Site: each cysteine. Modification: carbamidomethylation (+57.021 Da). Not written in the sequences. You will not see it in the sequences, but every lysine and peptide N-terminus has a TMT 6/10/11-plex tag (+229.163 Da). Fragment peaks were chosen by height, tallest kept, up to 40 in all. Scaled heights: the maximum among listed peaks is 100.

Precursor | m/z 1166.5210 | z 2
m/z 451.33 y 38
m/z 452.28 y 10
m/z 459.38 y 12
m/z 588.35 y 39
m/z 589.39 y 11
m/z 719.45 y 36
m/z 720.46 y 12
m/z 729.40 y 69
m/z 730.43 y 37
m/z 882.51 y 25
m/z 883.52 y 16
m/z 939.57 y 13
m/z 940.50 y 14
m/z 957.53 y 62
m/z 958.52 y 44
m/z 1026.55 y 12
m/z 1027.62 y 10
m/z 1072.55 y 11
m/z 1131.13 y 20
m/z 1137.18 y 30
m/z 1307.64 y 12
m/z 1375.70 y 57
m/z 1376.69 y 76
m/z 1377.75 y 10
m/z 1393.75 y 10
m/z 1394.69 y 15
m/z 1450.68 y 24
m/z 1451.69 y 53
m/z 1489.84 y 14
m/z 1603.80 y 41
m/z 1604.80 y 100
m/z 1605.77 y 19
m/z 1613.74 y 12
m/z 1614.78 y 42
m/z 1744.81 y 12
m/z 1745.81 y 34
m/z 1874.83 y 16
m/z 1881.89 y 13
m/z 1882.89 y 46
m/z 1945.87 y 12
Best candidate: SAAEMYGSSFDLDYDFQ(deam)R
Confidence: good, 95%
Theoretical neutral mass: 2331.0204 Da
Explained intensity: 55%
Backbone bonds with an ion: 10 of 17
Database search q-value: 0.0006
Organism: Homo sapiens
Neutral mass: 2331.027 Da
Residues the ladder does not order: S1-A3, S9-F10, L12-D13, Y14-D15, F16-R18
Fragment assignments:
m/z 451.33 y 38 ion y3+
m/z 452.28 y 10 ion y3+ iso1
m/z 459.38 y 12 ion b3+
m/z 588.35 y 39 ion b4+
m/z 589.39 y 11 ion b4+ iso1
m/z 719.45 y 36 ion b5+
m/z 720.46 y 12 ion b5+ iso1
m/z 729.40 y 69 ion y5+
m/z 730.43 y 37 ion y5+ iso1
m/z 882.51 y 25 ion b6+
m/z 883.52 y 16 ion b6+ iso1
m/z 939.57 y 13 ion b7+
m/z 940.50 y 14 ion y7-NH3+
m/z 957.53 y 62 ion y7+
m/z 958.52 y 44 ion y7+ iso1
m/z 1026.55 y 12 ion b8+
m/z 1027.62 y 10 ion ?
m/z 1072.55 y 11 ion y8+
m/z 1131.13 y 20 ion ?
m/z 1137.18 y 30 ion ?
m/z 1307.64 y 12 ion ?
m/z 1375.70 y 57 ion b11+
m/z 1376.69 y 76 ion ?
m/z 1377.75 y 10 ion ?
m/z 1393.75 y 10 ion y11+
m/z 1394.69 y 15 ion ?
m/z 1450.68 y 24 ion y12+
m/z 1451.69 y 53 ion ?
m/z 1489.84 y 14 ion ?
m/z 1603.80 y 41 ion b13+
m/z 1604.80 y 100 ion ?
m/z 1605.77 y 19 ion ?
m/z 1613.74 y 12 ion y13+
m/z 1614.78 y 42 ion ?
m/z 1744.81 y 12 ion y14+
m/z 1745.81 y 34 ion ?
m/z 1874.83 y 16 ion ?
m/z 1881.89 y 13 ion b15+
m/z 1882.89 y 46 ion ?
m/z 1945.87 y 12 ion ?

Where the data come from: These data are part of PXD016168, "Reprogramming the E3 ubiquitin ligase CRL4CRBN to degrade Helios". Species sampled: Homo sapiens. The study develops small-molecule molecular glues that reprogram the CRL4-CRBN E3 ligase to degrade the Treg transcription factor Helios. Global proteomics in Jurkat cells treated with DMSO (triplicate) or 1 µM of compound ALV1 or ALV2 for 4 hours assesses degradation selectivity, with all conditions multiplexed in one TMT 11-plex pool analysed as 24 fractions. Sample conditions: run type: fraction series; strain: Jurkat; material: cells; health: T-cell acute lymphoblastic leukemia cell line; time: 4 hours; tmt channels: vehicle (DMSO) x3, ALV1 1 µM, ALV2 1 µM; fraction: 19. Digestion was done with trypsin. Acquisition details: instrument Orbitrap Fusion Lumos, fragmentation CID. Fragment tolerance: 0.5 m/z.